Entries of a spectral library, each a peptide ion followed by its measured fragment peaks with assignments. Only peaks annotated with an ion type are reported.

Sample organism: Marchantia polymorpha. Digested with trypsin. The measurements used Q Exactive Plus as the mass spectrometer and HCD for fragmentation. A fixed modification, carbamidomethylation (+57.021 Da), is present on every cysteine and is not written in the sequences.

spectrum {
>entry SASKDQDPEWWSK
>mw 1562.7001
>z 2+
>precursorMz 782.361
m/z (Th),RA,Annotation
101.11,227,Imm-K
129.10,716,y1-H2O
147.11,427,y1
159.09,437,Imm-W
216.13,460,y2-H2O
234.14,302,y2
420.22,280,y3
459.21,250,int. SKDQ
703.32,341,y11++
732.31,475,b7
773.34,274,p-H2O++
832.39,999,y6
947.42,258,y7
1190.50,389,y9
}
Confidence: near certain

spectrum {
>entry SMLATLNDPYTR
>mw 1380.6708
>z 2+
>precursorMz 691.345
m/z (Th),RA,Annotation
104.05,51,Imm-M
136.08,208,Imm-Y
155.08,51,int. AT-H2O
157.13,65,int. LA-CO
158.09,55,y1-NH3
173.09,60,int. AT
175.12,242,y1
185.09,41,int. DP-CO
185.13,114,int. LA
187.14,64,int. TL-CO
191.08,499,a2
197.13,42,int. TL-H2O
200.14,70,int. LN-CO
213.09,41,int. DP
215.14,69,int. TL
219.08,837,b2
228.13,60,int. LN
268.17,66,int. LAT-H2O
286.18,45,int. LAT
332.16,410,b3
403.20,80,b4
486.24,93,b5-H2O
516.76,46,y9-H2O++
536.28,999,y4
573.30,47,y10-H2O++
651.31,139,y5
765.35,408,y6
878.43,320,y7
979.48,575,y8
1032.50,81,y9-H2O
1050.52,519,y9
1163.60,219,y10
}
Confidence: near certain

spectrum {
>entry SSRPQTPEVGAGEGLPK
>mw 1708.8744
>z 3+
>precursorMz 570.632
m/z (Th),RA,Annotation
101.07,156,Imm-Q
102.06,133,Imm-E
112.09,85,Imm-R-NH3
129.07,170,int. GA
129.10,702,y1-H2O
130.09,157,y1-NH3
147.11,289,y1
199.11,198,int. TP
226.12,82,int. PQ
226.16,116,y2-H2O
227.10,482,int. PE
244.17,874,y2
278.64,78,b5++
320.16,156,b6-H2O++
326.17,140,int. PEV
329.17,105,b6++
331.17,143,b3
368.69,109,b7-H2O++
377.70,120,b7++
414.27,144,y4
433.21,85,b8-H2O++
442.22,152,b8++
518.27,100,y11-H2O++
520.26,90,b10++
527.28,154,y11++
538.26,82,b5-H2O
556.28,296,b5
600.33,531,y6
629.33,202,a6
639.32,117,b6-H2O
657.33,732,b6
671.37,192,y7
728.39,999,y8
827.45,261,y9
855.42,191,a8
883.42,765,b8
956.50,84,y10
982.50,89,b9
}
Confidence: near certain

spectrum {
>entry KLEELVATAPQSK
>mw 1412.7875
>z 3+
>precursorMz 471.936
m/z (Th),RA,Annotation
101.07,57,Imm-Q
102.06,61,Imm-E
129.10,272,y1-H2O
130.09,87,y1-NH3
147.11,138,y1
173.09,127,y3-NH3++
215.14,166,int. LE-CO
221.13,86,y4-H2O++
226.12,271,int. PQ
230.13,119,y4++
234.14,129,y2
243.13,69,int. LE
259.09,41,int. EE
313.15,88,int. PQS
342.69,76,y7-H2O++
344.19,40,y3-H2O
345.18,59,y3-NH3
362.20,43,y3
371.23,41,b3
372.17,135,int. LEE
441.25,61,y4-H2O
459.25,999,y4
482.26,64,b4-H2O
485.26,42,int. LEEL
500.27,180,b4
530.29,274,y5
595.34,79,b5-H2O
613.35,643,b5
631.34,323,y6
702.38,369,y7
712.43,288,b6
783.46,110,b7
866.50,83,b8-H2O
}
Confidence: near certain